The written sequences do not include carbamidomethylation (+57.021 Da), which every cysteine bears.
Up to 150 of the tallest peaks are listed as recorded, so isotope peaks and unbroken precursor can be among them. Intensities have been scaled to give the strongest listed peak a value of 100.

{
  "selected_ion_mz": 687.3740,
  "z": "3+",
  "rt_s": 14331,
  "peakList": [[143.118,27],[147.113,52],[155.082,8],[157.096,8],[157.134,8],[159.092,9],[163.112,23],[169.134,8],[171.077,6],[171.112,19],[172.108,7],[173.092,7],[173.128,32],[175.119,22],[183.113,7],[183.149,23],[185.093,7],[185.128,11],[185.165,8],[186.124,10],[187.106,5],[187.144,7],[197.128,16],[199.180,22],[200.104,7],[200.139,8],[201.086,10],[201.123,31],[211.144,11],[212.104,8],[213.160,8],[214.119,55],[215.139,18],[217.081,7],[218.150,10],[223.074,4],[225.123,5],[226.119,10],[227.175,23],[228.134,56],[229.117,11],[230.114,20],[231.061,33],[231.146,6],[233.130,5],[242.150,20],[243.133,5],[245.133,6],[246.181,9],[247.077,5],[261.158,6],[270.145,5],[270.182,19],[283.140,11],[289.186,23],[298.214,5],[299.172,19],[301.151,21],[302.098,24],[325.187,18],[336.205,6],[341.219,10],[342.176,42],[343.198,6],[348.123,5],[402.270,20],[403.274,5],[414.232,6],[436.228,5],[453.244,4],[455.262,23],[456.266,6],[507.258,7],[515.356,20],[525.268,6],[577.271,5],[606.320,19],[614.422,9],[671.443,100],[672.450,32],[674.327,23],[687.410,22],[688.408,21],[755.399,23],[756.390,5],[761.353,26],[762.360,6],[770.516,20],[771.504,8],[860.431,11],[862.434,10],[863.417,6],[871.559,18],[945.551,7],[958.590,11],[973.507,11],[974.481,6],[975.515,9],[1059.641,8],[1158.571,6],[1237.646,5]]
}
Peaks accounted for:
- y1, 147.113
- a2, 186.124
- y2-18, 200.139
- y2-17, 201.123
- b2, 214.119
- y2, 218.150
- int GVL, 270.182
- int TQA-18, 283.140
- y3, 289.186
- int LLA, 298.214
- int TQA, 301.151
- int QLT-18, 325.187
- int VQL, 341.219
- b3, 342.176
- int QLT, 343.198
- int MDT, 348.123
- y4, 402.270
- y4 isotope, 403.274
- int LTQA, 414.232
- b4, 455.262
- b4 isotope, 456.266
- y5, 515.356
- y6, 614.422
- y7, 671.443
- y7 isotope, 672.450
- b7, 755.399
- y8, 770.516
- y9, 871.559
- y10, 958.590
- y11, 1059.641
Top candidate: [Carbamyl]-AVQLTQAMDTSTVGVLLAAK [99%]
Modified residues: carbamylation on the N-terminus
Calculated mass: 2059.0983 Da
Matched intensity: 42%
Neutral mass: 2059.100 Da
Stretches of unproven order: A1-V2, T5-A7, M8-D9

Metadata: Taxon: Homo sapiens. Conditions of this sample: material: cell line; strain: OVSAHO. Enzymatic digestion was performed using trypsin. Fragmentation mode: HCD.